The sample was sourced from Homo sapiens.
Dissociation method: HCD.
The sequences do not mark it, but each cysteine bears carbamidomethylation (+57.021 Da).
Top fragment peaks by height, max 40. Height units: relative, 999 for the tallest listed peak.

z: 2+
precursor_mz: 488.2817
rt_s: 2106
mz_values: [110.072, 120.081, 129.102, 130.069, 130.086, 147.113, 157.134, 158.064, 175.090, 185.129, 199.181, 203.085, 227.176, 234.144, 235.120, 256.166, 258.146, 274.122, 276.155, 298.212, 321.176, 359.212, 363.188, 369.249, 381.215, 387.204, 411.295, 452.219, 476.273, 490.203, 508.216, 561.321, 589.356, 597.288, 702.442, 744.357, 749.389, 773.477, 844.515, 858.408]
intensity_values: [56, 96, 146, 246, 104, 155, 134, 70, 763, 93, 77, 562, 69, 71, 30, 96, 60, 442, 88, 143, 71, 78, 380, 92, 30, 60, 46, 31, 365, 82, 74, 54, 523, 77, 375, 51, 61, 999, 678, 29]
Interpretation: MAAIILSEK
Estimated probability: 99%
Also possible: none
Modifications: none
Molecular formula: C43H78N10O13S
Precursor error: +1.8 ppm
Explained intensity: 85%
Measured neutral mass: 974.549 Da
Stretches of unproven order: none
Ion assignments:
147.113 → y1
276.155 → y2
363.188 → y3
476.273 → y4
589.356 → y5
702.442 → y6
773.477 → y7
844.515 → y8
203.085 → b2
274.122 → b3
387.204 → b4
129.102 → y1-H2O
130.086 → y1-NH3
258.146 → y2-H2O
175.090 → a2
359.212 → a4
157.134 → int. AI-CO
185.129 → int. AI
199.181 → int. II-CO
227.176 → int. II
256.166 → int. AAI
298.212 → int. AII
369.249 → int. AAII
411.295 → int. AIIL